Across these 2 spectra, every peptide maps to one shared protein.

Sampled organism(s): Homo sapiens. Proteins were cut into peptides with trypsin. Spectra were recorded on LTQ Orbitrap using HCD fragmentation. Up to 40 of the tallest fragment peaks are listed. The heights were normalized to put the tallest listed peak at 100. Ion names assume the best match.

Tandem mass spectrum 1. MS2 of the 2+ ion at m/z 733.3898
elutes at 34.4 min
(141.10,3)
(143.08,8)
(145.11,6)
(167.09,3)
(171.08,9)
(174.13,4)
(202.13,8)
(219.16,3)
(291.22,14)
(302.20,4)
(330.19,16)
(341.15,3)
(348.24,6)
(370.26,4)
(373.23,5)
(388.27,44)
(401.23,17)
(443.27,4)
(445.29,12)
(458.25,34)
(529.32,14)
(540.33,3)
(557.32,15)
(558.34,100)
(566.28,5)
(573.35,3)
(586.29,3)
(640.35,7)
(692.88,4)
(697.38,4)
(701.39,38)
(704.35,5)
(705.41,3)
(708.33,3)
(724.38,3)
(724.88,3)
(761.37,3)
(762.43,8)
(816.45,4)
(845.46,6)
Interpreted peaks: 143.08 (internal P[+15.9949]G-28) | 145.11 (cleaved tag) | 171.08 (internal P[+15.9949]G) | 174.13 (a1) | 202.13 (b1) | 291.22 (y1) | 302.20 (a2) | 330.19 (b2) | 370.26 (y2-18) | 373.23 (a3) | 388.27 (y2) | 401.23 (b3) | 445.29 (y3) | 458.25 (b4) | 529.32 (a5) | 540.33 (y4-18) | 557.32 (b5) | 558.34 (y4) | 640.35 (b6-64) | 697.38 (b7-64) | 701.39 (precursor-64(2+)) | 704.35 (b6) | 705.41 (y5) | 724.38 (precursor-18(2+)) | 724.88 (precursor-17(2+)) | 761.37 (b7) | 762.43 (y6) | 845.46 (y7-64)
Peptide matches:
- [+144.1021]-GQAGVM[+15.9949]GFP[+15.9949]GPK[+144.1021] [0.90]

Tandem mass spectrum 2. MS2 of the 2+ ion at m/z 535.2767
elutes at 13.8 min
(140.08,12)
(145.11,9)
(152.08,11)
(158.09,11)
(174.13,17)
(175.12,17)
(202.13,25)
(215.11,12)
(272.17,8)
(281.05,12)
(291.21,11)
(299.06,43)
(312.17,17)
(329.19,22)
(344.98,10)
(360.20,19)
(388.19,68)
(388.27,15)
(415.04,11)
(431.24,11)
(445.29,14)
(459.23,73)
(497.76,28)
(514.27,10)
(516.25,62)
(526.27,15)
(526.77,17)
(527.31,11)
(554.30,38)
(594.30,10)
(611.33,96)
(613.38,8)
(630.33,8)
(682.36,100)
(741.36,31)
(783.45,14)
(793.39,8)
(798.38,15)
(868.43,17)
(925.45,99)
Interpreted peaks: 158.09 (y1-17) | 174.13 (a1) | 175.12 (y1) | 202.13 (b1) | 272.17 (y2) | 312.17 (y3-17) | 329.19 (y3) | 360.20 (a2) | 388.19 (b2) | 431.24 (a3) | 459.23 (b3) | 516.25 (b4) | 526.27 (precursor-18(2+)) | 526.77 (precursor-17(2+)) | 554.30 (y5) | 594.30 (y6-17) | 611.33 (y6) | 682.36 (y7) | 741.36 (b6) | 798.38 (b7) | 868.43 (y8)
Peptide matches:
- [+144.1021]-GE[+57.0215]AGPQGPR [0.90]

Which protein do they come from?
Collagen alpha-1(I) chain (COL1A1, P02452).

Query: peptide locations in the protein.
GEAGPQGPR (353-361), GQAGVMGFPGPK (575-586).

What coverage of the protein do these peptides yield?
Residues covered: 21; residues in the protein: 1464; coverage: 1%.